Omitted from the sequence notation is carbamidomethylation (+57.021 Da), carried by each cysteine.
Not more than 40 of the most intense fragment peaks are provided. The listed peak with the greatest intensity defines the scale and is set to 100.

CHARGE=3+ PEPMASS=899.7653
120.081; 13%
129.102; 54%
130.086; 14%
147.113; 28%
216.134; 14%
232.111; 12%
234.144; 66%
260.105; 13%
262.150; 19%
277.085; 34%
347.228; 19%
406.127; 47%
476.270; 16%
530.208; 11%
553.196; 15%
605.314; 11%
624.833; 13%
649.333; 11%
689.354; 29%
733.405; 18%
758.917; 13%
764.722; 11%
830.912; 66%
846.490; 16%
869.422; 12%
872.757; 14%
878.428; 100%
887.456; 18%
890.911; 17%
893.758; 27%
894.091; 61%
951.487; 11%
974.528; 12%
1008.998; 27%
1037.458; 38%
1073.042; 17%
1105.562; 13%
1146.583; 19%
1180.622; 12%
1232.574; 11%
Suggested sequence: M(+15.99)EEFKDQLPADECNKLKEEISK
Confidence: 99%
PTMs: oxidation on M1 | Explained intensity: 84% | Precursor neutral mass: 2696.274 Da
Peak annotations: imm(F) = 120.081, y1-H2O+ = 129.102, y1-NH3+ = 130.086, y1+ = 147.113, y2-H2O+ = 216.134, y2+ = 234.144, b2+ = 277.085, y3+ = 347.228, b3+ = 406.127, y4+ = 476.270, b4+ = 553.196, y5+ = 605.314, y10++ = 624.833, y11++ = 689.354, y6+ = 733.405, y19+++ = 764.722, y14++ = 830.912, y7+ = 846.490, precursor-CH4SO+++ = 878.428, y15++ = 887.456, precursor-H2O+++ = 893.758, precursor-NH3+++ = 894.091, y16++ = 951.487, y17++ = 1008.998, b8+ = 1037.458, y18++ = 1073.042, y19++ = 1146.583, b20++ = 1232.574

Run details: Sample from Homo sapiens. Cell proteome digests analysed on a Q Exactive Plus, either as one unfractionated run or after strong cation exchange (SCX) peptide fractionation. Digestion of the proteins employed trypsin. Peptide fragmentation: HCD.